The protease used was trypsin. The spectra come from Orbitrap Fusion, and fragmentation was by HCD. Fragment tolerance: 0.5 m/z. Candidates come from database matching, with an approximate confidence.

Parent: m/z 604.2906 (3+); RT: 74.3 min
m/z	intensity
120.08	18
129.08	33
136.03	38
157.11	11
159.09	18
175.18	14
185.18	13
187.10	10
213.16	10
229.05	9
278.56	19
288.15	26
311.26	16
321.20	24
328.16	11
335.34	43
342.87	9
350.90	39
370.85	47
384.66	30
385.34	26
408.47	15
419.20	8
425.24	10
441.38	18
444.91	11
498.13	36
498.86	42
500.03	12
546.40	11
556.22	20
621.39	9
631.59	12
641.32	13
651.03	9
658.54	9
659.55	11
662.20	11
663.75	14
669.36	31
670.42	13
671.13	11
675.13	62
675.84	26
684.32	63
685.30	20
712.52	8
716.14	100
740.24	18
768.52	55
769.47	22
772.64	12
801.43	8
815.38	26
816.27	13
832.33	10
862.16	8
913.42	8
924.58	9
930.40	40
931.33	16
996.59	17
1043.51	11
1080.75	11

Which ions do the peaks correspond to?
y1 175.18, y3 498.13, y4 684.32, y4²⁺ 342.87, y5 815.38, y6 930.40, y7 1043.51, y12²⁺ 832.33, b4 556.22, b5 669.36, b5²⁺ 335.34, b6 768.52, b6²⁺ 384.66, b8 996.59, b8²⁺ 498.86, y1-H2O 157.11, y2-NH3 321.20, b7²⁺ or b3 441.38, Imm-F 120.08, Imm-Y 136.03, Imm-W 159.09, b5 M+1 670.42, y4 M+1 685.30, b6 M+1 769.47, y5 M+1 816.27, y6 M+1 931.33

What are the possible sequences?
FHRDIVIDMWC[Carbamidomethyl]YR, probability 0.99

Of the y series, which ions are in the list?
y1, y3, y4, y5, y6, y7 and y12.

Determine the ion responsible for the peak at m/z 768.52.
mz=768.52; ion=b6; description=the first 6 residues (FHRDIV), charge 1+

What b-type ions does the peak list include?
b4, b5, b6 and b8.